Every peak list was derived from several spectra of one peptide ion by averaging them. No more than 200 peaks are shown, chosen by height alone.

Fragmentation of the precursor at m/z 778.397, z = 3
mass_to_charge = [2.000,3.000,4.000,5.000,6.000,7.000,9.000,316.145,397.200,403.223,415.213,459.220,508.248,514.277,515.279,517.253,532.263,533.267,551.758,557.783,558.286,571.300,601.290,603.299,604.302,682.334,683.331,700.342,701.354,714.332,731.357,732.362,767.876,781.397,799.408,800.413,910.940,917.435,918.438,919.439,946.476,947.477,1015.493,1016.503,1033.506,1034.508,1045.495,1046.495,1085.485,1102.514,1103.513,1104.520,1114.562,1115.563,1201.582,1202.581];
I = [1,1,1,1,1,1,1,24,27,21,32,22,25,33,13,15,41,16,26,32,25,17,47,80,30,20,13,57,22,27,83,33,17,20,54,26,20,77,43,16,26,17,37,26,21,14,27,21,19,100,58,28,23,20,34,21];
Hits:
1. VESVVGEVFSVVGQWQAEQQK, 99%
Intensity explained: 92%
Cleavages seen: 16 of 20
Peaks accounted for: b3 (316.145) | b4-H2O (397.200) | y3 (403.223) | b4 (415.213) | y7²⁺ (459.220) | b5 (514.277) | b5 13C (515.279) | y4 (532.263) | y4 13C (533.267) | y9²⁺ (551.758) | b6 (571.300) | y10²⁺ (601.290) | y5 (603.299) | y5 13C (604.302) | b7-H2O (682.334) | b7-H2O 13C (683.331) | b7 (700.342) | b7 13C (701.354) | y6-NH3 (714.332) | y6 (731.357) | y6 13C (732.362) | y13²⁺ (767.876) | b8-H2O (781.397) | b8 (799.408) | b8 13C (800.413) | y7 (917.435) | y7 13C (918.438) | y7 13C2 (919.439) | b9 (946.476) | b9 13C (947.477) | b10-H2O (1015.493) | b10-H2O 13C (1016.503) | b10 (1033.506) | b10 13C (1034.508) | y8 (1045.495) | y8 13C (1046.495) | y9-NH3 (1085.485) | y9 (1102.514) | y9 13C (1103.513) | y9 13C2 (1104.520) | b11-H2O (1114.562) | b11-H2O 13C (1115.563) | y10 (1201.582) | y10 13C (1202.581)

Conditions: Sample species: Zea mays. The spectra were recorded with CID fragmentation.